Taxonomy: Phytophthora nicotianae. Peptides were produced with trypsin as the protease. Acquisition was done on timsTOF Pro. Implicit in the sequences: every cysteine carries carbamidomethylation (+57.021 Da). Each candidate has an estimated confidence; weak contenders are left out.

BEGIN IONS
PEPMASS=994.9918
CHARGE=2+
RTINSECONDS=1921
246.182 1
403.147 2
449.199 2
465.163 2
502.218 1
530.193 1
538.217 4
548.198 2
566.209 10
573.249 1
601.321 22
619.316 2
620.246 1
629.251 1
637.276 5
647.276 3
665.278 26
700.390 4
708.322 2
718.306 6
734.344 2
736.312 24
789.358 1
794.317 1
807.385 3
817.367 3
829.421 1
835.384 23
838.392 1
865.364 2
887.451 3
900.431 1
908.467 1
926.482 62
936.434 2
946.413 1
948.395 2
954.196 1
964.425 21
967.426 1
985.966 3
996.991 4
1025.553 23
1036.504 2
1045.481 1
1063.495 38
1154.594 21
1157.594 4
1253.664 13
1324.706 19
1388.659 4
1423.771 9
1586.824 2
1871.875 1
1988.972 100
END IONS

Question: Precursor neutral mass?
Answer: With 1.00728 as the proton mass, (m/z − 1.00728) × 2 = 1987.969 Da.

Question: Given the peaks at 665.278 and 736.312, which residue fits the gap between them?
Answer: It works out to 71.034, which fits alanine (A) (residue mass 71.037).

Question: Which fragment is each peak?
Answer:
y2 +VK 246.18
y5 +PEE 601.32
y6 +V 700.39
y8 +PE 926.48
y9 +V 1025.55
y10 +E 1154.59
y11 +V 1253.66
y12 +A 1324.71
y13 +V 1423.77
y14 +Y 1586.82
b4 403.15
b5 +Y 566.21
b6 +V 665.28
b7 +A 736.31
b8 +V 835.38
b9 +E 964.43
b10 +V 1063.50
b13 +PEV 1388.66
y8-H2O 908.47
b5-H2O 548.20
b7-H2O 718.31
b8-H2O 817.37
b9-H2O 946.41
b10-H2O 1045.48
a5 538.22
a7 708.32
a8 807.39
a9 936.43
parent 1988.97
DEGY internal 465.16

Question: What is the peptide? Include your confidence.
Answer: TDEGYVAVEVPEVPEEVK
Confidence: 99%
Lower-ranked matches: nothing close

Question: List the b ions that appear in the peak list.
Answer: b4, b5, b6, b7, b8, b9, b10 and b13.

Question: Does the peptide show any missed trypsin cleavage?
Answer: None.